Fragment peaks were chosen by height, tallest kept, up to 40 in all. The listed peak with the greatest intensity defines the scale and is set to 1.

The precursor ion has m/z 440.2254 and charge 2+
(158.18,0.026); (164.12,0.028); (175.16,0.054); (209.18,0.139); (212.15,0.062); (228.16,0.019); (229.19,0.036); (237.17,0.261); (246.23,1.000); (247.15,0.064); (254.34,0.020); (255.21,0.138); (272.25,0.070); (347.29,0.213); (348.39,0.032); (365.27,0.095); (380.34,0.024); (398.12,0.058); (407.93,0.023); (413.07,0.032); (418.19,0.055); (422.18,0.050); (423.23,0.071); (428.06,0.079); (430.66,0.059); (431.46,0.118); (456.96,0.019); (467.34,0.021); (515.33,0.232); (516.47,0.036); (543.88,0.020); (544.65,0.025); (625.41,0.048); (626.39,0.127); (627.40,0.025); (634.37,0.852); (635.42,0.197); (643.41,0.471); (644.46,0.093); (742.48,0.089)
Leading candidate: HVQPGDAR (secure, 99%)
PTMs: none; Formula: C36H58N14O12; Precursor error: +0.4 ppm; Matched intensity: 82%; Backbone bonds with an ion: 6 of 7; Measured neutral mass: 878.436 Da; Order not shown by the fragments: G5-D6
Fragment annotation: y1 at 175.16 | y2 at 246.23 | y4 at 418.19 | y5 at 515.33 | y6 at 643.41 | y7 at 742.48 | b2 at 237.17 | b3 at 365.27 | b6 at 634.37 | y1-NH3 at 158.18 | y2-H2O at 228.16 | y2-NH3 at 229.19 | y6-H2O at 625.41 | y6-NH3 at 626.39 | b3-H2O at 347.29 | a2 at 209.18 | precursor-H2O++ at 431.46 | y5 isotope at 516.47 | y6-NH3 isotope at 627.40 | b6 isotope at 635.42 | y6 isotope at 644.46

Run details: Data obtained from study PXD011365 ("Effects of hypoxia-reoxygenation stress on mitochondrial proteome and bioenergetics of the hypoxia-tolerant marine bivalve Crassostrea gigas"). Species of origin: Magallana gigas. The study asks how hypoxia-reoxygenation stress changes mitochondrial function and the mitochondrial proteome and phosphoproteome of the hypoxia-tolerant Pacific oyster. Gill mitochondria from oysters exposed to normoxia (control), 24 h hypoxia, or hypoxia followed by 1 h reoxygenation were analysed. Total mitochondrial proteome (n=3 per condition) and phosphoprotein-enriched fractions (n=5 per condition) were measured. Proteins were proteolysed with trypsin. MS/MS fragmentation: CID. Fragment masses are of low resolution, good to about 0.5 m/z.